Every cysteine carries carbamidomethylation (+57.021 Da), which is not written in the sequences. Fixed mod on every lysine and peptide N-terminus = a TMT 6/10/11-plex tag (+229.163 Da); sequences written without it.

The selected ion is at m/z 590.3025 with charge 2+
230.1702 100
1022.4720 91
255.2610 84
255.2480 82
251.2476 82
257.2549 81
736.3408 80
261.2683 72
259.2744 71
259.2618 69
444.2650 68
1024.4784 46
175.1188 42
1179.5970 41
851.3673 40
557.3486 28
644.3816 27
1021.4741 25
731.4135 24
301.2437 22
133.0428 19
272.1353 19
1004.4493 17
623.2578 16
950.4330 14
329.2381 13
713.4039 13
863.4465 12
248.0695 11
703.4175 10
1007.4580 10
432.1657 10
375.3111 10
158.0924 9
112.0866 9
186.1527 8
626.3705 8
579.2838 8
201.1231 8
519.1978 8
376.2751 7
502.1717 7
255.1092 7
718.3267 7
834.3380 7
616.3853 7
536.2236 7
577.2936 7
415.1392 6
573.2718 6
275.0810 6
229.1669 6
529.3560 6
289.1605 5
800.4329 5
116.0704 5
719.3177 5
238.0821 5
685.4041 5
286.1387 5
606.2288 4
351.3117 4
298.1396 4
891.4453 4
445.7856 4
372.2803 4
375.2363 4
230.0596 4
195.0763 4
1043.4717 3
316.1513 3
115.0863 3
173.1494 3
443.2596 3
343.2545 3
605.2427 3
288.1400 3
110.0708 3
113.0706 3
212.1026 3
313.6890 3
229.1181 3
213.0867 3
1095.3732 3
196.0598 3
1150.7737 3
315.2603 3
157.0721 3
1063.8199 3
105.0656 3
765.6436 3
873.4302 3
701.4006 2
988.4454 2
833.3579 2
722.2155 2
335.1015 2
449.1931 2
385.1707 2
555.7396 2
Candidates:
1) VDISSCNR (0.99)
PTMs: only the fixed ones | Bond coverage: 7 of 7 | Protein: Uncharacterized protein (MGAL_10B076943, A0A8B6DNQ8) | Species: Mytilus galloprovincialis | Neutral mass: 1178.590 Da
Matched peaks: {"175.12": "y1", "289.16": "y2", "449.19": "y3", "536.22": "y4", "623.26": "y5", "736.34": "y6", "851.37": "y7", "329.24": "b1", "444.27": "b2", "557.35": "b3", "644.38": "b4", "731.41": "b5", "891.45": "b6", "158.09": "y1-17", "272.14": "y2-17", "432.17": "y3-17", "519.20": "y4-17", "605.24": "y5-18", "606.23": "y5-17", "718.33": "y6-18", "719.32": "y6-17", "833.36": "y7-18", "834.34": "y7-17", "626.37": "b4-18", "713.40": "b5-18", "873.43": "b6-18", "301.24": "a1", "529.36": "a3", "616.39": "a4", "703.42": "a5", "863.45": "a6", "1179.60": "prec", "298.14": "internal-DIS-18", "316.15": "internal-DIS", "335.10": "internal-SSC", "112.09": "immonium R-17", "133.04": "immonium C(cam)", "230.17": "whole tag"}

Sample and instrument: Sampled organism(s): Mytilus galloprovincialis. Recorded for this sample: material: oocytes; multiplexed conditions: seawater control, DMSO 1.5 M, ethylene glycol 1.5 M, each cryoprotectant with flash freezing or monitored slow freezing; fraction: 3. Proteolysis was carried out with trypsin. Measurements were performed with LTQ Orbitrap Elite as the instrument.